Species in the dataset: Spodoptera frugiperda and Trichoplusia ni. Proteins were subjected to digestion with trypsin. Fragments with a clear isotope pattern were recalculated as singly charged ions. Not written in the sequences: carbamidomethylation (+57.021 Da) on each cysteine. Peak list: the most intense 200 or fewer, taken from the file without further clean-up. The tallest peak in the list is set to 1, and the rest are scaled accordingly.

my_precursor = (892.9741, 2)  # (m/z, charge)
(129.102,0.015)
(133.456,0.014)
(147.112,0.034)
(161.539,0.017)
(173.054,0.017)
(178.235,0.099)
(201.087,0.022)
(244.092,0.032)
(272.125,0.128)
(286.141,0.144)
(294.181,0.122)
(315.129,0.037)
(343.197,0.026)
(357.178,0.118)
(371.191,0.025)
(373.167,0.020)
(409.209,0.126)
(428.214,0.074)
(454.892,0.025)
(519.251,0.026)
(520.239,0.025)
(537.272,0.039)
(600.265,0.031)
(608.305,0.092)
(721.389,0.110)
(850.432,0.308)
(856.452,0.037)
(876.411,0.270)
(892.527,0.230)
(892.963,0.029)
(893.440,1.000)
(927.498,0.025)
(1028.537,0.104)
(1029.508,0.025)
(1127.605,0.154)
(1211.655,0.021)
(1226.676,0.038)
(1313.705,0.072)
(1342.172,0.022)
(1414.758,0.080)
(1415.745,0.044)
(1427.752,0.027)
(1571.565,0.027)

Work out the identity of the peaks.
  129.102 y1-H2O
  147.112 y1
  201.087 b2
  272.125 b3
  343.197 a4
  371.191 b4
  856.452 y8
  927.498 y9
  1028.537 y10
  1127.605 y11
  1226.676 y12
  1313.705 y13
  1414.758 y14

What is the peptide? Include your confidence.
EAAVTSVVTAHVSDATVK - confident

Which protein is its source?
Retinal-specific ATP-binding cassette transporter-like isoform X1 (LOC113505221, A0A7E5WS46, Trichoplusia ni), residues 727 to 744.

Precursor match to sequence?
Expected m/z 892.9731; deviation +1.2 ppm.

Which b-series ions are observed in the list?
b2, b3 and b4.

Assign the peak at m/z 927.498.
You are looking at y9 at m/z 927.498, which corresponds to the last 9 residues (AHVSDATVK), charge 1+.